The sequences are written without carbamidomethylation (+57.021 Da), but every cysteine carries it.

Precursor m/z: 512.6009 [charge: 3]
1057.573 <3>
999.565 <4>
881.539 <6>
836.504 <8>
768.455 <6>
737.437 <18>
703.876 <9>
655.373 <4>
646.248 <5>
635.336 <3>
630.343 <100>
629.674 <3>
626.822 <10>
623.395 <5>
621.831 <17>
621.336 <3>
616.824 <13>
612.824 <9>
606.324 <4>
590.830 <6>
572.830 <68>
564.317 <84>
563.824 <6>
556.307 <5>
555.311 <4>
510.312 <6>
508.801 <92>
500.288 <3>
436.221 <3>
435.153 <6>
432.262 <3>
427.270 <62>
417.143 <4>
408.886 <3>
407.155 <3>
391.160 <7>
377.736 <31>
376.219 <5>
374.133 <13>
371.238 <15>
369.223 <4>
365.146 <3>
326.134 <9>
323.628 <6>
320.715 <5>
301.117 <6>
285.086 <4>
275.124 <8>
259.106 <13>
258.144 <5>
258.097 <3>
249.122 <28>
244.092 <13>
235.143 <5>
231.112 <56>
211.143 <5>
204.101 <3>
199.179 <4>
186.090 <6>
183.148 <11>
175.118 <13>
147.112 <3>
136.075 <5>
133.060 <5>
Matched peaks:
y1 +R 175.118
y3 +PV 371.238
y5++ +LR 320.715
y6++ +N 377.736
y7++ +V 427.270
y8++ +Y 508.801
y9++ +Q 572.830
y10++ +D 630.343
y11++ +F 703.876
y4-NH3 510.312
y5-NH3 623.395
y6-NH3 737.437
y6-NH3++ 369.223
y7-NH3 836.504
y8-NH3 999.565
y8-NH3++ 500.288
y9-NH3++ 564.317
y10-H2O++ 621.336
y10-NH3++ 621.831
b2-H2O 259.106
b3-H2O 374.133
a2 249.122
DQ internal 244.092
FDQ internal 391.160
DQY internal 407.155
immonium Y 136.075
Best hit: EFDQYVNLRPVR - 99%
Elemental formula: C69H106N20O20
Theoretical neutral mass: 1534.7892 Da
Mass error: -5.4 ppm
Intensity explained: 71%
Cleavages seen: 9 of 11
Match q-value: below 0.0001
Precursor neutral mass: 1534.781 Da
Order not fixed by the main ion series: L8-R9, P10-V11

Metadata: Cleavage enzyme: trypsin. Spectra were recorded on Orbitrap Fusion Lumos using HCD fragmentation.